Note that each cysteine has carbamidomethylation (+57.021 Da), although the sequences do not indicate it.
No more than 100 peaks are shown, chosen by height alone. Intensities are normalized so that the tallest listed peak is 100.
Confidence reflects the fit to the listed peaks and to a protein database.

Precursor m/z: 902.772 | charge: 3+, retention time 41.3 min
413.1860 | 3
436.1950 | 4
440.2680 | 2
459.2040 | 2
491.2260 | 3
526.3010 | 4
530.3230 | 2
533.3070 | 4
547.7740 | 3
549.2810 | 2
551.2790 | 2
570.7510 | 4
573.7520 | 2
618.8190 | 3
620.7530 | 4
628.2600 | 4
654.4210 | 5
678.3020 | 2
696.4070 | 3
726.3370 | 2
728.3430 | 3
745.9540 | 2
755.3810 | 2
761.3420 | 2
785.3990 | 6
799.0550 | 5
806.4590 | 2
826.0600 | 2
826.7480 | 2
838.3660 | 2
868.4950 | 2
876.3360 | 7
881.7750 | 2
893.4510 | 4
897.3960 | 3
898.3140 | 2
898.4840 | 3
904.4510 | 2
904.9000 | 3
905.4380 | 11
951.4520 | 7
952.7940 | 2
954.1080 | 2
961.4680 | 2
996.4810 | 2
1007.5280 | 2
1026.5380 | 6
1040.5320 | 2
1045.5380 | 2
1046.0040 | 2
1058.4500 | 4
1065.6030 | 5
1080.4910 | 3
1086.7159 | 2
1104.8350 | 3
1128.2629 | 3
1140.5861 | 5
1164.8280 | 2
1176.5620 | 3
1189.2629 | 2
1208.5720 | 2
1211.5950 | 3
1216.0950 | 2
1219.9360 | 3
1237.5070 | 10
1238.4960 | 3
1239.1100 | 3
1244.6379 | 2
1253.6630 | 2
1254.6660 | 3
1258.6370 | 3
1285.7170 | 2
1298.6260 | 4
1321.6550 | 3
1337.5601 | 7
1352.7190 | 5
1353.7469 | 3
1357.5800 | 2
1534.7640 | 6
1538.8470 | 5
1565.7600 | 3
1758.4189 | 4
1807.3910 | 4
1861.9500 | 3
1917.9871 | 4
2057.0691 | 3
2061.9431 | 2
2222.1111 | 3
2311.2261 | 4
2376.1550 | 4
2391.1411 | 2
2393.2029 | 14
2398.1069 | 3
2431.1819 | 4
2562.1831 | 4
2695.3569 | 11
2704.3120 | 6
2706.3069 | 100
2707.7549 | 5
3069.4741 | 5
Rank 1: RM[+31.9898]PCAEDYLSVVLNQLCVLHEK
Conf.: very low, 35%
Competing matches: something unlisted - medium, 65%
Measured neutral mass: 2705.294 Da
Fragment ions:
- 526.3010: y4
- 785.3990: y6
- 898.4840: y7
- 1026.5380: y8
- 1140.5861: y9
- 1253.6630: y10
- 1352.7190: y11
- 1538.8470: y13
- 628.2600: b10(2+)
- 961.4680: b16(2+)
- 2431.1819: b20
- 1216.0950: b20(2+)
- 618.8190: y10-NH3(2+)
- 1237.5070: b10-H2O
- 1337.5601: b11-NH3
- 2706.3069: precursor
- 1254.6660: y10 M+1

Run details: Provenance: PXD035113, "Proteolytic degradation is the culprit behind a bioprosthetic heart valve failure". The sample derives from Homo sapiens. Protease: trypsin. The instrument in this experiment was maXis.